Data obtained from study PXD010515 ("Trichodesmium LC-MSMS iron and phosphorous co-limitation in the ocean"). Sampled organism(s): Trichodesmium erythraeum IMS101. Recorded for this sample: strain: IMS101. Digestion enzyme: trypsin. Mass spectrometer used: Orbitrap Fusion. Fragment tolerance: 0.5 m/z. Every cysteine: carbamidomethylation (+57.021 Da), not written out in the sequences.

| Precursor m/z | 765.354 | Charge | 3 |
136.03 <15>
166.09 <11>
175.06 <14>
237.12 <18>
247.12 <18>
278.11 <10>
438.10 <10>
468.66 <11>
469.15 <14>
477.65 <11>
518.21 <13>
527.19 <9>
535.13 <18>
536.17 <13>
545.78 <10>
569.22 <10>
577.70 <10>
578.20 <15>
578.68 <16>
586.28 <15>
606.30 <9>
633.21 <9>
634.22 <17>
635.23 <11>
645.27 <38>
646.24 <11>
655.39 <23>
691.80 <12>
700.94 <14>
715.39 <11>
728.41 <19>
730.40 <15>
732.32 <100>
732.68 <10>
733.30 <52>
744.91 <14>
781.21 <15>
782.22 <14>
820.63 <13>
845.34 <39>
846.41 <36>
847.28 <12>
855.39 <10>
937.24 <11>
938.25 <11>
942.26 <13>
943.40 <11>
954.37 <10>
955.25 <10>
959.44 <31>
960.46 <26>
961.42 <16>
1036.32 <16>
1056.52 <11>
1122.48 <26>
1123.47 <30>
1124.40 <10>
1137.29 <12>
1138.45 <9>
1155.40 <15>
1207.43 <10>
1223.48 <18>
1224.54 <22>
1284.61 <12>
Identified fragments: y1 +R (175.06), y5 (645.27), y6 +S (732.32), y7 +L (845.34), y8 +N (959.44), y9 +Y (1122.48), y10 +T (1223.48), b5-NH3 (535.13), b6-H2O (633.21), b6-NH3 (634.22), b7-NH3 (781.21), b9-H2O (954.37), b10-H2O^2 (527.19), b11-H2O^2 (577.70), imm Y (136.03), y5 iso1 (646.24)
Peptide call: QGNDHVM[Oxidation]SSVTYNLSNNLER (prob. 0.90)
Modified residues: oxidation on M7; Calculated mass: 2293.0393 Da; Bond coverage: 7 of 19; Protein: Periplasmic protein TonB links inner and outer membranes-like (Tery_2593, Q111N4); Protein positions: 862-881; Protein's organism: Trichodesmium erythraeum; Order taken from the database: Q1-V10, N16-E19